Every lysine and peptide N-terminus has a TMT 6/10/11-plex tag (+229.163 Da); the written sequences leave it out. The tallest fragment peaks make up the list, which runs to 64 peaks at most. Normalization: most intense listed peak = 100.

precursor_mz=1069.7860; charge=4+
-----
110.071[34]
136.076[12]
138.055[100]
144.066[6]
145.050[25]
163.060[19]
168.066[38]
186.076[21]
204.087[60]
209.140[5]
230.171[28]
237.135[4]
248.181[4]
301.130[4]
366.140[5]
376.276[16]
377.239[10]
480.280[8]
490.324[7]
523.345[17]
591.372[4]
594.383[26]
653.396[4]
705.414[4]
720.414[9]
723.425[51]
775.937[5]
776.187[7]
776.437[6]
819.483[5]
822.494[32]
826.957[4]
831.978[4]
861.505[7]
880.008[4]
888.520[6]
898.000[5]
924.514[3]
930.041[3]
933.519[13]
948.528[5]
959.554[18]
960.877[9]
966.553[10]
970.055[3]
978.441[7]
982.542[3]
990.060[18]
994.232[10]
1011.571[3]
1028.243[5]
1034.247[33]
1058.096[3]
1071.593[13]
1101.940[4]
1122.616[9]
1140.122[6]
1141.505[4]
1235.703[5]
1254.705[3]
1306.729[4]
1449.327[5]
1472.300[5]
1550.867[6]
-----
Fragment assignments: 376.276: y1 +K | 523.345: y2 +F | 594.383: y3 +A | 723.425: y4 +E | 822.494: y5 +V | 959.554: y6 +H | 480.280: y6++ | 1122.616: y7 +Y | 1235.703: y8 +L | 1306.729: y9 +A | 377.239: b1 +F | 490.324: b2 +L | 591.372: b3 +T | 720.414: b4 +E | 819.483: b5 +V | 948.528: b6 +E | 653.396: b7++ +K | 831.978: b11++ | 888.520: b12++ +L | 970.055: b13++ +Y | 705.414: y4-H2O | 966.553: y13-H2O++ | 880.008: b12-NH3++ | 138.055: oxonium HexNAc fragment | 144.066: oxonium HexNAc fragment | 168.066: oxonium HexNAc-2H2O | 186.076: oxonium HexNAc-H2O | 204.087: oxonium HexNAc | 366.140: oxonium HexHexNAc | 775.937: Y1++++ | 1034.247: Y1+++ | 1101.940: Y2+++ | 1449.327: Y0++ | 1550.867: Y1++ | 209.140: int HV-CO | 237.135: int HV | 301.130: int YH | 110.071: Imm-H | 136.076: Imm-Y | 230.171: intact tag | 776.187: Y1++++ isotope | 776.437: Y1++++ 2nd isotope
Best hit: FLTEVEKN(+1378.48)ATALYHVEAFK, 0.90
Mods: an N-glycan of composition HexNAc2Hex6 on N8
Chemical formula: C179[13C]12H302N29[15N]3O76
Explained intensity: 79%
Organism: Homo sapiens
Residues whose order the peaks leave open: N8-T10

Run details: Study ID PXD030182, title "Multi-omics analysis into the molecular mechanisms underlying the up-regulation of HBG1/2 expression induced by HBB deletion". This sample is of Homo sapiens origin. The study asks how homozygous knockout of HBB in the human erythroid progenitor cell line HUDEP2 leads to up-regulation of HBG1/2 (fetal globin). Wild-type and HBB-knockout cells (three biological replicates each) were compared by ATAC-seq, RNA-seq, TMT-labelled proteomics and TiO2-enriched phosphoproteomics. Recorded for this sample: strain: HUDEP2; material: cells; mixed conditions: wild type and HBB knockout. Digestion: trypsin. These are HCD spectra acquired on LTQ Orbitrap.